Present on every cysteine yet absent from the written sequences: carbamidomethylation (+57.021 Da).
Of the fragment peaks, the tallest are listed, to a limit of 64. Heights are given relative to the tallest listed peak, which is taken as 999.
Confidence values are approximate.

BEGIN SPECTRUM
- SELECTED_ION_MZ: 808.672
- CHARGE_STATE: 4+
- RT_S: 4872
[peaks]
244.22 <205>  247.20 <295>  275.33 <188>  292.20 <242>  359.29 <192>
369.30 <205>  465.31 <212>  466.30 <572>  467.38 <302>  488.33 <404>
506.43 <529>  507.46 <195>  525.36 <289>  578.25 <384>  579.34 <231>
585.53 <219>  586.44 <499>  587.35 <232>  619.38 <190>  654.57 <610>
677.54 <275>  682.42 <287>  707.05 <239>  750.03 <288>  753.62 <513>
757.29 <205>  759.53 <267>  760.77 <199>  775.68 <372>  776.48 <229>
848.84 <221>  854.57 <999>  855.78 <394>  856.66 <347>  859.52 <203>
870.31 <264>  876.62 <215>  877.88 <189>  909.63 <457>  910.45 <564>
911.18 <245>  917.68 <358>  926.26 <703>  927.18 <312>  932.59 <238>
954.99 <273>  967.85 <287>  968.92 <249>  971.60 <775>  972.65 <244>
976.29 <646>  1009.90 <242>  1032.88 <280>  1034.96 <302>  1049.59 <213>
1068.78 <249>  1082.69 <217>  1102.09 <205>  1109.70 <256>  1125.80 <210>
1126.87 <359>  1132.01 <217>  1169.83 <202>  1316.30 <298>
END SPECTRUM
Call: KYTLPPGVDPTLVSSSLSPEGTLTVEAPLPK + a calcium ion in place of two protons (+37.947 Da) (site open)
Certainty: highly likely
Next best: -
Measured neutral mass: 3230.659 Da
Ions assigned:
244.22,y2
275.33,b2-NH3
292.20,b2
488.33,b4-H2O
506.43,b4
525.36,y5
585.53,b11 2+ or b5-H2O
654.57,y6
753.62,y7
854.57,y8
926.26,y18 2+
967.85,y9
971.60,b9
972.65,b9 isotope
1068.78,y10 or b10
1082.69,y21 2+ or b21 2+
1125.80,y11
1169.83,b11

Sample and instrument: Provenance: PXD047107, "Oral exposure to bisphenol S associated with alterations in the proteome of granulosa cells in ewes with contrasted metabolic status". The sample was taken from Ovis aries. Experimental condition: strain: Ile-de-France; material: granulosa cells from preovulatory follicles; fraction: gel band 3. Protease: trypsin. Instrument: LTQ Orbitrap Velos. Fragments were measured at unit resolution, so match them within 0.5 m/z.